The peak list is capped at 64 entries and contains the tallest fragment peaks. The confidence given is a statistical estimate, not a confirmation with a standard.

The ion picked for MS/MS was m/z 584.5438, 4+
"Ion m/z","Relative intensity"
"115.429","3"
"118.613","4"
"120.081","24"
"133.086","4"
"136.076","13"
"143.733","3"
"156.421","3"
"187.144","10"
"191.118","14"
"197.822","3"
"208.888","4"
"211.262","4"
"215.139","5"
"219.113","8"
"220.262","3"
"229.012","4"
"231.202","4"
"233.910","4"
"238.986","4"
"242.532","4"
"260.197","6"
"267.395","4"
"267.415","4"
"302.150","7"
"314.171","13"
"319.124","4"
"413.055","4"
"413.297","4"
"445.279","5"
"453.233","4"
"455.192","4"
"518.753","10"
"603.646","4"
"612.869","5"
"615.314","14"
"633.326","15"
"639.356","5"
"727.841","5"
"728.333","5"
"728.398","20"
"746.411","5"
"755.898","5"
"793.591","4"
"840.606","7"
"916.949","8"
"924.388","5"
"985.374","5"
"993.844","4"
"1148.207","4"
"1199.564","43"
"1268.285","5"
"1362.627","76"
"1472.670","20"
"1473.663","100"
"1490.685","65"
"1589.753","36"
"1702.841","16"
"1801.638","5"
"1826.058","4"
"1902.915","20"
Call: FATLAELVQYYMEHH(+57.02)GQLK 0.70 or other 0.30
Precursor neutral mass: 2334.146 Da
Assignments: 260.20 is y2 +LK, 445.28 is y4 +GQ, 639.36 is y5 +H(+57.02), 453.23 is y7++ +EH, 518.75 is y8++ +M, 1199.56 is y9 +Y, 1362.63 is y10 +Y, 1490.69 is y11 +Q, 1589.75 is y12 +V, 1702.84 is y13 +L, 1902.92 is y15 +AE, 219.11 is b2 +FA, 633.33 is b6, 746.41 is b7 +L, 1472.67 is y11-H2O, 1473.66 is y11-NH3, 302.15 is b3-H2O, 615.31 is b6-H2O, 728.40 is b7-H2O, 191.12 is a2, 187.14 is internal-TL-CO, 215.14 is internal-TL, 314.17 is internal-LAE, 455.19 is internal-QYY, 120.08 is Imm-F, 136.08 is Imm-Y

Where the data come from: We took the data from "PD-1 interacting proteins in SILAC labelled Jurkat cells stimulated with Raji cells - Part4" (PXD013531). The analysed material came from Homo sapiens. Conditions of this sample: strain: Jurkat T cells with heavy-labelled Raji B cells; material: PD-1-OST affinity-purified complexes from cell lysate; extract: Strep-Tactin affinity purification. Enzyme: trypsin. The instrument was Orbitrap Fusion Lumos. Note that fragments of known charge are reported as if singly charged.